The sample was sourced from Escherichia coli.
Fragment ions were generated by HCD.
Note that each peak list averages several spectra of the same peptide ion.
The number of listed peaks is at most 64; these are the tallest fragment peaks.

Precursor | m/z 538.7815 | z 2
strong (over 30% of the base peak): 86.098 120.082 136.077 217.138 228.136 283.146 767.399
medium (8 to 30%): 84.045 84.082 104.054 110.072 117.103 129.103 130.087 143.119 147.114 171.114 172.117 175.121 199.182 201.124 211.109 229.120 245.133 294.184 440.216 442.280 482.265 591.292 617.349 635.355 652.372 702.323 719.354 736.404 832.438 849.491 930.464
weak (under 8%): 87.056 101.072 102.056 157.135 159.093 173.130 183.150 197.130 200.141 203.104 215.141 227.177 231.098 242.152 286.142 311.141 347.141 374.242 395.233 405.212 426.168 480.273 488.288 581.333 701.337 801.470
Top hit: MLIQWNGSK 0.99
Molecular formula: C48H77N13O13S | Theoretical neutral mass: 1075.5485 Da | Bond coverage: 5 of 8 | Organism: Escherichia coli | Stretches of unproven order: M1-L2, N6-S8
Assigned peaks:
84.05  immonium Q-NH3
84.08  immonium K-NH3
86.10  immonium L/I
87.06  immonium N
101.07  immonium Q
104.05  immonium M
129.10  y1-H2O
130.09  y1-NH3
147.11  y1
159.09  immonium W
217.14  a2
245.13  b2
405.21  y4
591.29  y5
701.34  y6-H2O
702.32  y6-NH3
719.35  y6
832.44  y7
930.46  b8